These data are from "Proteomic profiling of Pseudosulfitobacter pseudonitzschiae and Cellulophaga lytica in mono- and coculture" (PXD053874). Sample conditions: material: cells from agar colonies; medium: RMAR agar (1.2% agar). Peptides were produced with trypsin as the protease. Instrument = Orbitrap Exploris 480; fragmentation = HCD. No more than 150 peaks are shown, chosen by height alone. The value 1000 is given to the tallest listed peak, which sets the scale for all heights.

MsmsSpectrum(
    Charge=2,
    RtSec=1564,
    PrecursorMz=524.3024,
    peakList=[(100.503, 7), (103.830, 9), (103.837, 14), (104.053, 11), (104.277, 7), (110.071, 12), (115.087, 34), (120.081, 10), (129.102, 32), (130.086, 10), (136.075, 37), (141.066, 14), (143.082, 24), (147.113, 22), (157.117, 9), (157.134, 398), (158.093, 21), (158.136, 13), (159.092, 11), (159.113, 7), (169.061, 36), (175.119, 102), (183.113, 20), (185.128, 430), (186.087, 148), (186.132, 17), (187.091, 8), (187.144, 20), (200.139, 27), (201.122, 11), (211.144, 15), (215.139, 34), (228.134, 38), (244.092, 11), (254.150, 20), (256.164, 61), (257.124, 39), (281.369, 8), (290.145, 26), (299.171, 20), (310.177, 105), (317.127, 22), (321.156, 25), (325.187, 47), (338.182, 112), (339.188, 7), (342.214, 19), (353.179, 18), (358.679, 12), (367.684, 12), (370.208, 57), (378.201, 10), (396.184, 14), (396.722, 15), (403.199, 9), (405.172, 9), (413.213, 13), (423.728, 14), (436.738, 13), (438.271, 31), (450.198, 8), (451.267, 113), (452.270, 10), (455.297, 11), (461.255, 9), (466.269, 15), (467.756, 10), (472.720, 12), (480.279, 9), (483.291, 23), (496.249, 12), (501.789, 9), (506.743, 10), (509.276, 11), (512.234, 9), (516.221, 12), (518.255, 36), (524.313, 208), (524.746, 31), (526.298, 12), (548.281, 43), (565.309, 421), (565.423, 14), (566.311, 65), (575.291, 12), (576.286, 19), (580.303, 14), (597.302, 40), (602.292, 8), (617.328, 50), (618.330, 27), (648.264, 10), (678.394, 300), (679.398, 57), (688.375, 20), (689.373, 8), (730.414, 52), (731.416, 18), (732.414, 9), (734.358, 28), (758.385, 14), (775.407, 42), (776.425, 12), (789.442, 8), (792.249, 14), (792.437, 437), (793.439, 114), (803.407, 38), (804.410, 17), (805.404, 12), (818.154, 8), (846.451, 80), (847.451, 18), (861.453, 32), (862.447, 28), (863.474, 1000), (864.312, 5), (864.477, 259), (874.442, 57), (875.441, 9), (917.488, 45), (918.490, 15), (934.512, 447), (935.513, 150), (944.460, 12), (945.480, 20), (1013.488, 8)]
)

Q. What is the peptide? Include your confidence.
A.
1. LAANLNIYR (0.99)

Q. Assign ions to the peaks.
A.
115.087  internal AA-CO
136.075  Y immonium
143.082  internal AA
157.134  a(2)
158.093  y(1)-NH3
158.136  a(2) isotope
175.119  y(1)
185.128  b(2)
186.087  internal AN
186.132  b(2) isotope
187.091  internal AN isotope
200.139  internal NL-CO
228.134  internal NL
256.164  b(3)
257.124  internal AAN
299.171  internal ANL
321.156  y(2)-NH3
338.182  y(2)
339.188  y(2) isotope
342.214  a(4)
353.179  b(4)-NH3
370.208  b(4)
396.722  y(6)^2
413.213  internal ANLN
423.728  y(7)-NH3^2
451.267  y(3)
452.270  y(3) isotope
455.297  a(5)
466.269  b(5)-NH3
467.756  y(8)^2
483.291  b(5)
548.281  y(4)-NH3
565.309  y(4)
566.311  y(4) isotope
580.303  b(6)-NH3
678.394  y(5)
679.398  y(5) isotope
775.407  y(6)-NH3
792.437  y(6)
793.439  y(6) isotope
846.451  y(7)-NH3
847.451  y(7)-NH3 isotope
863.474  y(7)
864.477  y(7) isotope
917.488  y(8)-NH3
918.490  y(8)-NH3 isotope
934.512  y(8)
935.513  y(8) isotope

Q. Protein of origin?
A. TonB-dependent receptor plug (Celly_1082, F0REV6, Cellulophaga lytica), residues 627 to 635.

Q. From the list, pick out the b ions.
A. b2, b3, b4 and b5.

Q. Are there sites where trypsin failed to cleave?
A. Count: 0.